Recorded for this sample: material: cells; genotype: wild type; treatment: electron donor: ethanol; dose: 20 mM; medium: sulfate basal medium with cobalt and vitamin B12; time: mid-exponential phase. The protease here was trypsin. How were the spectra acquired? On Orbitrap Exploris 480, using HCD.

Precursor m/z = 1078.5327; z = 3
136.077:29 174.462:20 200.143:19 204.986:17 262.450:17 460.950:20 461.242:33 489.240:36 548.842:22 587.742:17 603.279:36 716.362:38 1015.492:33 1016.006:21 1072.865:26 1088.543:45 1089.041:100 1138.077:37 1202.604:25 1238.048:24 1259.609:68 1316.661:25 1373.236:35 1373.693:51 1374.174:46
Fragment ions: 1088.543 is y20^2+, 1138.077 is y21^2+ +V, 1259.609 is y23^2+ +DQ, 489.240 is b4, 603.279 is b5 +N, 716.362 is b6 +I, 200.143 is y2-H2O, 461.242 is a4, 1072.865 is p-NH3^3+, 136.077 is immonium Y, 1089.041 is y20^2+ iso1
Plausible peptides:
* [Gln->pyro-Glu]-QTYINIDQVFAAYDANGDGKITKEEFTAK (60%)
* something unlisted (40%)